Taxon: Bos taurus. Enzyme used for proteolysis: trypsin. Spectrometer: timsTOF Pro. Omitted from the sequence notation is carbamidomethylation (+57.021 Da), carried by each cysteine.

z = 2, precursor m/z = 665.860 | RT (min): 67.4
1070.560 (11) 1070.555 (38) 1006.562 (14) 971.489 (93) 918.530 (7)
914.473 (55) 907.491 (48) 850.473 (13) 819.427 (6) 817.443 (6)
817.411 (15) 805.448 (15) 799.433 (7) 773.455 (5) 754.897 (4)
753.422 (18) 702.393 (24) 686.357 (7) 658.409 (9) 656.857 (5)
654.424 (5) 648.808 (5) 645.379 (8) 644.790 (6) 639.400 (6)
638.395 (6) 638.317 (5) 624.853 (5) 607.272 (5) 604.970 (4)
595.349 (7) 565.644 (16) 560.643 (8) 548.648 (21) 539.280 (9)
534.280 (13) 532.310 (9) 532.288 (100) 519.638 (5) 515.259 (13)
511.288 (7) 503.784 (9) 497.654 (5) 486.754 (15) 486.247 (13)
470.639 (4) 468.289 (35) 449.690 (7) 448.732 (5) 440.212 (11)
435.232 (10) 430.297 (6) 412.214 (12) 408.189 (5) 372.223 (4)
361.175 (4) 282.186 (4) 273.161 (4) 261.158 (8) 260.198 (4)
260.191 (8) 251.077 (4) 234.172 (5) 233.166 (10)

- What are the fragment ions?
  y3 = 435.232; y4 = 532.288; y5 = 645.379; y6 = 702.393; y7 = 817.411; y8 = 914.473; y9 = 971.489; y9^2 = 486.247; y10 = 1070.560; b2 = 261.158; b7 = 686.357; b8 = 799.433; y4-CH4SO = 468.289; y4-NH3 = 515.259; y6-CH4SO = 638.395; y7-CH4SO = 753.422; y8-CH4SO = 850.473; y8-H2O^2 = 448.732; y9-CH4SO = 907.491; y10-CH4SO = 1006.562; a2 = 233.166; parent-H2O^2 = 656.857

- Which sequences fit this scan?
  FLVGPDGIPIM(+15.99)R
How sure: very strong, 99%

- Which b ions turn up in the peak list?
  b2, b7 and b8.

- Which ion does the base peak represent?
  mz=532.288; ion=y4; description=the last 4 residues (PIMR), charge 1+

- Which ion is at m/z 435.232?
  The peak at m/z 435.232 is assigned to y3, which represents the last 3 residues (IMR), charge 1+.

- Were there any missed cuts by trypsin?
  None present.